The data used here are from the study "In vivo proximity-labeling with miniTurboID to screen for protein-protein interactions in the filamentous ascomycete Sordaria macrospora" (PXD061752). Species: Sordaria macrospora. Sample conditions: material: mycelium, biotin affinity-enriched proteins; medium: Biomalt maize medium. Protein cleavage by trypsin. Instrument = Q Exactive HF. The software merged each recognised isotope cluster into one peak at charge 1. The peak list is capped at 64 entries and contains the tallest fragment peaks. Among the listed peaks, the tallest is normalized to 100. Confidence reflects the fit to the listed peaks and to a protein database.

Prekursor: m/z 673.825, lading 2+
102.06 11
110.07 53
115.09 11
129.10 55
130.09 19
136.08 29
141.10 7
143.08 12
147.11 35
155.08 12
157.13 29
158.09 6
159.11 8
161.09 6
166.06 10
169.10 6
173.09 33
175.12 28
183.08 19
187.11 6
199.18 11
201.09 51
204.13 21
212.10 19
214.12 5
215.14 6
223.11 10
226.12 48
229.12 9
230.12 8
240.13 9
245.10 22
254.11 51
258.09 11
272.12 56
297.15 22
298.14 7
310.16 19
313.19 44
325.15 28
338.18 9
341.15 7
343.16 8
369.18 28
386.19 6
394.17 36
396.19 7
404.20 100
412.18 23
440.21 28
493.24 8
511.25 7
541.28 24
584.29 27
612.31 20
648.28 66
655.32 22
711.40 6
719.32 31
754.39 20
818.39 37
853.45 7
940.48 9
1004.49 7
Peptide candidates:
1. EAAASVVAPM(ox)PC(cam)K: 0.99
PTMs: oxidation on M10 and carbamidomethylation on C12 | Chemical formula: C56H95N15O19S2 | Theoretical neutral mass: 1345.6370 Da | Matched intensity: 58% | Taxon: Sordaria macrospora | Residues the ladder does not order: E1-A2, S5-V6, P9-M10, P11-C12
Peak annotations:
102.06	a1
115.09	internal AA-CO
129.10	y1-H2O
130.09	y1-NH3
141.10	internal AP-CO
143.08	internal AA
147.11	y1
159.11	internal SV-CO
169.10	internal AP
173.09	a2
183.08	b2-H2O
187.11	internal SV
201.09	b2
212.10	internal AAS-H2O
214.12	internal AAA
230.12	internal AAS
245.10	internal PM(ox)
254.11	b3-H2O
258.09	internal PC(cam)
272.12	b3
325.15	b4-H2O
343.16	b4
386.19	y3-H2O
404.20	y3
412.18	b5-H2O
511.25	b6-H2O
584.29	y5-CH4SO
648.28	y5
655.32	y6-CH4SO
719.32	y6
818.39	y7
1004.49	y9